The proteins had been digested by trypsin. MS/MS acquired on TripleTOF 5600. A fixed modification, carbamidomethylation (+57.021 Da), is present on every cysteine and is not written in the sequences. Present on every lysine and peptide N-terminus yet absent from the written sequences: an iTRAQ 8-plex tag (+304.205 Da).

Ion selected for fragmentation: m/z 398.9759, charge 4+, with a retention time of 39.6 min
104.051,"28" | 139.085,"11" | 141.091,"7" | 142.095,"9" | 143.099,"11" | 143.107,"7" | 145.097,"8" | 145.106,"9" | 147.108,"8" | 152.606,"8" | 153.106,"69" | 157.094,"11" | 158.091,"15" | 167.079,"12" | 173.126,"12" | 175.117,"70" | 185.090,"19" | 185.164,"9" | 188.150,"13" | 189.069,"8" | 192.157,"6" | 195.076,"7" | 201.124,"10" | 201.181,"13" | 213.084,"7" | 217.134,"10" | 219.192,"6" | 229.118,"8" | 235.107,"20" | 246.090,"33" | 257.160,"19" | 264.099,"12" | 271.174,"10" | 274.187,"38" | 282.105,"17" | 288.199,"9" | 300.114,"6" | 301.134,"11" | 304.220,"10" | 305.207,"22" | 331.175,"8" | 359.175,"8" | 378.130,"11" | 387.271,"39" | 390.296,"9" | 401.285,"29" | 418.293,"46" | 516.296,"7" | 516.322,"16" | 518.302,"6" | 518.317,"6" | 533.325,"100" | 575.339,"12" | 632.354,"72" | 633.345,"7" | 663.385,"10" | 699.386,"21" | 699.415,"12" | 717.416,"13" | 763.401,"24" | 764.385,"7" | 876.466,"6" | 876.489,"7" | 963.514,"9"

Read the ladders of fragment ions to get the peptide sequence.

Precursor: m/z 398.9759; charge: 4+; neutral mass: 1591.874 Da.

y series (read from the C-terminus; start 19.018, water plus a proton):
y1 175.117: +156.099 = R
y2 274.187: +99.070 = V
y3 387.271: +113.084 = L/I
y4 518.317: +131.046 = M
y5 575.339: +57.022 = G
y6 632.354: +57.015 = G
y7 763.401: +131.047 = M
y8 876.489: +113.088 = L/I
y9 963.514: +87.025 = S
The gap from the last y ion to the whole peptide (MH+) is 629.37, which corresponds to an unassigned stretch

b series | from N-terminus | start H+ (1.007):
b1 418.293: +417.286 = L/I with the terminal +304.21
b2 533.325: +115.032 = D
b4 717.416: +184.091 = a gap, perhaps P + S

Given the precursor mass, the b ion at 533.325 and the y ion at 963.514 break bonds that are 97.05 apart: P

With a calculated mass of 1591.873 Da, IDPSIMGGMIVR is the matched peptide. The steps do not tell L from I, so the letters chosen there are not shown by the ladders.

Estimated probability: 0.99
Identified fragments:
immonium M 104.051
y1-NH3 158.091
y1 175.117
int MG 189.069
int SI 201.124
int MGG 246.090
y2-NH3 257.160
y2 274.187
int IMGG 359.175
y3 387.271
a1 390.296
b1 418.293
y4 518.317
b2 533.325
y5 575.339
y6 632.354
b4-H2O 699.386
b4 717.416
y7 763.401
y8 876.489
y9 963.514